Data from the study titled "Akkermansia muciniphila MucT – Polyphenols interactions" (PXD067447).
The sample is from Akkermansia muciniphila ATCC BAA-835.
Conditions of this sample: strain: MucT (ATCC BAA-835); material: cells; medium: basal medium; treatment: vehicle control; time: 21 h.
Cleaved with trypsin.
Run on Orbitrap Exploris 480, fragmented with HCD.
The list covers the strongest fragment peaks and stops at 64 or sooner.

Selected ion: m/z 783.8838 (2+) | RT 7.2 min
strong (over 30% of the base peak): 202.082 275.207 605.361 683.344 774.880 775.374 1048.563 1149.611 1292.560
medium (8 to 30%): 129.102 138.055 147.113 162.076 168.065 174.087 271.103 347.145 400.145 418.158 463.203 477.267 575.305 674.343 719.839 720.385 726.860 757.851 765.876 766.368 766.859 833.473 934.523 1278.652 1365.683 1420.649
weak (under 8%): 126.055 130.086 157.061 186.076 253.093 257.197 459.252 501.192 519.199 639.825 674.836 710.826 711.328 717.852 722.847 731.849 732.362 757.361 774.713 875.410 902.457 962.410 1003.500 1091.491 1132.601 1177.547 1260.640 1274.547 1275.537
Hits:
  NSSETNTLDKSDKK: very high, 99%
Bond coverage: 13 of 13
Organism: Akkermansia muciniphila
Measured neutral mass: 1565.753 Da
Residues the ladder does not order: none
Fragment matches:
  775.374 prec-NH3^2
  774.880 prec-H2O^2
  275.207 y2
  1149.611 y10
  1292.560 b12
  202.082 b2
  683.344 y12^2
  605.361 y5
  1048.563 y9
  726.860 y13^2
  129.102 y1-H2O
  147.113 y1
  720.385 y6
  174.087 a2
  1278.652 y11
  1365.683 y12
  934.523 y8
  477.267 y4
  833.473 y7
  400.145 b4-H2O
  271.103 b3-H2O
  674.343 y12-H2O^2
  575.305 y10^2
  418.158 b4
  1420.649 b13
  717.852 y13-H2O^2
  639.825 y11^2
  519.199 b5
  674.836 y12-NH3^2
  962.410 b9
  711.328 b13^2 isotope
  501.192 b5-H2O
  1177.547 b11
  1260.640 y11-H2O
  130.086 y1-NH3
  1275.537 b12-NH3
  710.826 b13^2
  257.197 y2-H2O
  1274.547 b12-H2O
  459.252 y4-H2O